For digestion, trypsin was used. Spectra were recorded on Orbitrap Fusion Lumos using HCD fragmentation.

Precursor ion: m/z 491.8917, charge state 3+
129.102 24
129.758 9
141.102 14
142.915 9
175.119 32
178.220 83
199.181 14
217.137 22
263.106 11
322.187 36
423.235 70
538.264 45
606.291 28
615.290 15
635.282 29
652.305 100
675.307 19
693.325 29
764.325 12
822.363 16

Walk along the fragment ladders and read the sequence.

The precursor has m/z 491.8917 and charge 3+, which gives a neutral mass of 1472.653 Da.

Take water plus a proton (19.018) as the start and read the y series from the C-terminus:
y1 175.119: +156.101 = R
y2 322.187: +147.068 = F
y3 423.235: +101.048 = T
y4 538.264: +115.029 = D
y5 652.305: +114.041 = N
Mass difference, last y ion to MH+: 821.36 = residues left unassigned

Starting from a proton (1.007), the b series reads from the N-terminus:
b? 606.291: +605.284 = residues left unassigned
b? 693.325: +87.034 = S
b? 822.363: +129.038 = E

Sequence with mass gaps: {605.284}SENDTFR.

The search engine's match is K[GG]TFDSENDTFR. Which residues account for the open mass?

605.284 Da is K[GG]TFD, whose residues add up to 605.281.
The whole peptide comes to 1472.653 Da, against 1472.653 measured.

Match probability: 99%
Ion assignments:
ion	m/z
y1	175.119
y2	322.187
y3	423.235
y4	538.264
b4	606.291
y5-17	635.282
y5	652.305
b5-18	675.307
b5	693.325
y6-17	764.325
b6	822.363